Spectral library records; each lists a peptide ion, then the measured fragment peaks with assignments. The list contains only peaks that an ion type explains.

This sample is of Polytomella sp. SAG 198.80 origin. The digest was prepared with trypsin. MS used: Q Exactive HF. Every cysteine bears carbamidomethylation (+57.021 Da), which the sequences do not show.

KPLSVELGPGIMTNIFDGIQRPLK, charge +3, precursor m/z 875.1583
    120.081 ... 2 immonium F
    129.102 ... 1 y1-H2O
    171.112 ... 2 int(LG)
    211.144 ... 2 int(PL)
    242.149 ... 2 int(IQ)
    298.174 ... 2 int(PLS)
    321.228 ... 2 b3-H2O
    406.261 ... 2 y7++
    489.786 ... 2 b10++
    513.347 ... 2 y4
    537.309 ... 3 y9++
    546.329 ... 2 b11++
    641.406 ... 5 y5
    654.382 ... 3 b6
    710.389 ... 7 b14-H2O++
    767.457 ... 8 b7
    811.517 ... 42 y7
    824.481 ... 16 b8
    900.502 ... 7 y16++
    926.538 ... 26 y8
    978.558 ... 38 b10
    1073.611 ... 100 y9
    1091.637 ... 38 b11
    1222.693 ... 17 b12
    1300.719 ... 15 y11
    1401.763 ... 30 y12
Posterior probability: 0.99

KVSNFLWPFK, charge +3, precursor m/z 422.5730
    120.081 ... 29 immonium F
    129.102 ... 15 y1-H2O
    147.113 ... 14 y1
    159.091 ... 35 immonium W
    200.177 ... 4 a2
    202.083 ... 4 int(SN)
    217.133 ... 20 int(PF-CO)
    245.129 ... 11 int(PF)
    276.172 ... 4 y2-H2O
    280.647 ... 3 y4-NH3++
    294.182 ... 27 y2
    315.203 ... 6 b3
    349.152 ... 21 int(SNF)
    391.234 ... 100 y3
    412.219 ... 32 b4-NH3
    429.243 ... 20 b4
    431.206 ... 12 int(WPF)
    559.291 ... 60 b5-NH3
    577.310 ... 91 y4
Posterior probability: 0.99

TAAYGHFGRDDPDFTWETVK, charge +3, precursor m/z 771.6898
    145.097 ... 8 a2
    173.092 ... 14 b2
    244.128 ... 12 b3
    347.228 ... 10 y3
    476.273 ... 7 y4
    596.260 ... 23 b11++
    662.345 ... 8 y5
    702.298 ... 14 b13++
    763.384 ... 12 y6
    766.824 ... 10 b14-H2O++
    775.825 ... 26 b14++
    783.349 ... 17 y13++
    817.360 ... 36 b15-H2O++
    826.356 ... 27 b15++
    856.896 ... 23 y14++
    910.456 ... 24 y7
    925.417 ... 18 y15++
    953.933 ... 57 y16++
    1070.980 ... 47 y18++
    1122.545 ... 100 y9
    1191.504 ... 30 b11
    1403.583 ... 21 b13
Posterior probability: 0.99

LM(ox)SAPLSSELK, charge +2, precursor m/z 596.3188
    129.102 ... 7 y1-H2O
    261.127 ... 9 b2
    330.147 ... 4 b3-H2O
    348.158 ... 4 b3
    476.276 ... 4 y4
    563.303 ... 23 y5
    773.440 ... 100 y7
    931.512 ... 94 y9
Posterior probability: 0.99